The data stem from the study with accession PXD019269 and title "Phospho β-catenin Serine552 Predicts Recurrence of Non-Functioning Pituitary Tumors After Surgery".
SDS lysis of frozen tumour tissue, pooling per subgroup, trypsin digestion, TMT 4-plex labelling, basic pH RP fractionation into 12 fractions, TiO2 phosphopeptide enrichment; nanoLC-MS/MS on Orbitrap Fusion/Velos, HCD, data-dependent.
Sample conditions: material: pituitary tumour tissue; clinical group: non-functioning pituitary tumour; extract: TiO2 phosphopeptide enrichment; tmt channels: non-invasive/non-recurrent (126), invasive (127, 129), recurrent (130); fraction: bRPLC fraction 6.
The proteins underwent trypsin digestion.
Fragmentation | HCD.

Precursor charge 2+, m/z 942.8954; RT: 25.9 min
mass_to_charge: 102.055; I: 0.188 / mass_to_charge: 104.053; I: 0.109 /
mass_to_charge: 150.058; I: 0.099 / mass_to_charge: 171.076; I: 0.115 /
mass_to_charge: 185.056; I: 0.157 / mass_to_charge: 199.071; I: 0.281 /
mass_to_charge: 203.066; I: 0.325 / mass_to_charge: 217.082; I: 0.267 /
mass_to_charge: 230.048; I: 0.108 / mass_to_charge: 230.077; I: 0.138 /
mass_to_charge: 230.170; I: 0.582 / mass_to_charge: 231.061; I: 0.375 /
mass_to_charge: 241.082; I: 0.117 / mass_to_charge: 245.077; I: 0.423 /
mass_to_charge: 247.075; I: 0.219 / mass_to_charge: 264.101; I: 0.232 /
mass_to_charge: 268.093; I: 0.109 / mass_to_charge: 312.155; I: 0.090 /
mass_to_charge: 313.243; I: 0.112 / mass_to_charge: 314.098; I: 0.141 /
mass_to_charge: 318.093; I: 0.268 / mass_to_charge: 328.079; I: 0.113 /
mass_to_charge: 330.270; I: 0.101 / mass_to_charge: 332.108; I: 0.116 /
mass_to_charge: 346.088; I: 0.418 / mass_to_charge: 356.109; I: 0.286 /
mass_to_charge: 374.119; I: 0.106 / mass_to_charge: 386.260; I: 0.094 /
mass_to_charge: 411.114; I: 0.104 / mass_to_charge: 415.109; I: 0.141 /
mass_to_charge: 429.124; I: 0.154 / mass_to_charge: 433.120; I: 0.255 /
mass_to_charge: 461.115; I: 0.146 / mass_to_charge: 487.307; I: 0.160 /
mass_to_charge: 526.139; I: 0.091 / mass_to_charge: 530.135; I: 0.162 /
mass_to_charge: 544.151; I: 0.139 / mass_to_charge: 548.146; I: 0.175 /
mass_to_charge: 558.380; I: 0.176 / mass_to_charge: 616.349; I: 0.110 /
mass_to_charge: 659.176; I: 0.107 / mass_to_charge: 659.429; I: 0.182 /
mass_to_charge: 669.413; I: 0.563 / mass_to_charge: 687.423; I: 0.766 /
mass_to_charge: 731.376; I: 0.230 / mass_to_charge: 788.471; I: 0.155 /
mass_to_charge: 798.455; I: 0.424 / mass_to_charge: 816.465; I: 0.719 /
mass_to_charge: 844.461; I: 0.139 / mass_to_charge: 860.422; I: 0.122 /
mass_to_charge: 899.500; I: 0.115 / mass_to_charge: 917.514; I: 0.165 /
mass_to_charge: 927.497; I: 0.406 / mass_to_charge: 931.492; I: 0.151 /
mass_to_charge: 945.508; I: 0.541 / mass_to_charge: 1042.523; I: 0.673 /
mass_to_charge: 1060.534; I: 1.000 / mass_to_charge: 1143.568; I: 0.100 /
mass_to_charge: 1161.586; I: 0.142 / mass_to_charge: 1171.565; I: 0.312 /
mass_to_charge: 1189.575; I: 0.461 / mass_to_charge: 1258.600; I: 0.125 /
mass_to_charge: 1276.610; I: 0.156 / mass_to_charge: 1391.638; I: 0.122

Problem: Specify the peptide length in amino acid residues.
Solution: Residues: 14.

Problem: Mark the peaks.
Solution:
b7	1060.53
b4	687.42
b5	816.47
b7-H2O	1042.52
intact tag	230.17
b4-H2O	669.41
b6	945.51
b8	1189.58
b5-H2O	798.46
internal ED	245.08
internal DDD	346.09
b6-H2O	927.50
internal DD	231.06
internal SD	203.07
b8-H2O	1171.57
internal EED-H2O	356.11
b2-H2O	199.07
internal SDD	318.09
b2	217.08
internal SDDD	433.12
y2	264.10
internal K(+229.16)EED	731.38
y2-NH3	247.08
a1	102.06
a4	659.43
internal SLK(+229.16)	558.38
a6	917.51
internal K(+229.16)E	487.31
internal SD-H2O	185.06
b9	1276.61
a5	788.47
a8	1161.59
internal DES-H2O	314.10
internal DN	230.08
b9-H2O	1258.60
b10	1391.64
internal DES	332.11
internal K(+229.16)EE	616.35
imm. M	104.05
internal EED	374.12
y1	150.06
b3-H2O	312.16

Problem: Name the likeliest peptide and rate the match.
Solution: ESLK(+229.16)EEDESDDDNM, very strong, 99%

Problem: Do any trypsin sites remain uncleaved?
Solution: Count: 1. Location: after K4.

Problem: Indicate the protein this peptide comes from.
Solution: Proteasome subunit alpha type-3 (PSMA3, P25788), residues 242 to 255.

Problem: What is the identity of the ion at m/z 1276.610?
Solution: m/z 1276.610, ion b9, the first 9 residues (ESLKEEDES), charge 1+.

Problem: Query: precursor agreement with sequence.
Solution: Compared with the calculated m/z (942.8963), the error amounts to -1.0 ppm.